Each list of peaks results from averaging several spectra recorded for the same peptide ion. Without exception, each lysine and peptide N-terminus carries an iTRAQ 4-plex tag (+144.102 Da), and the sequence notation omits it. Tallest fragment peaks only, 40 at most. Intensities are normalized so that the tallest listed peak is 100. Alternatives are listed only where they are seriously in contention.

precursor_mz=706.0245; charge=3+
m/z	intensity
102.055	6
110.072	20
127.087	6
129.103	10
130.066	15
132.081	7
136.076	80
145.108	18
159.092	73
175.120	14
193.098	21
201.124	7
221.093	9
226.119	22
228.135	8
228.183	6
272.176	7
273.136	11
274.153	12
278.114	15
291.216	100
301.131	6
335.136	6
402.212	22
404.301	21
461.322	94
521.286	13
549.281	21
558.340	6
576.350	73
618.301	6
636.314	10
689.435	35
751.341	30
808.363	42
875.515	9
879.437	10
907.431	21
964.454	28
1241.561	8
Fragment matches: y1+ = 291.216 | y2+ = 404.301 | y3+ = 461.322 | y4+ = 576.350 | y5+ = 689.435 | y6+ = 875.515 | b1+ = 274.153 | b2+ = 402.212 | b3+ = 549.281 | b4+ = 636.314 | b5+ = 751.341 | b6+ = 808.363 | b7+ = 907.431 | b8+ = 964.454 | b10+ = 1241.561 | y4-H2O+ = 558.340 | b4-H2O+ = 618.301 | a3+ = 521.286 | a7+ = 879.437 | internal GY-CO = 193.098 | internal GY = 221.093 | internal NW-CO = 273.136 | internal YN = 278.114 | internal NW = 301.131 | internal GYN = 335.136 | imm E = 102.055 | imm Y = 136.076 | imm W = 159.092 | cleaved tag = 145.108
Ranked matches:
1) EQFSDGVGYNWIDGLK (very high)
Mods: only the fixed ones; Chemical formula: C91[13C]6H142N22[15N]2O29; Monoisotopic mass: 2115.0517 Da

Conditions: The analysed material came from Plasmodium falciparum. Fragmented using HCD.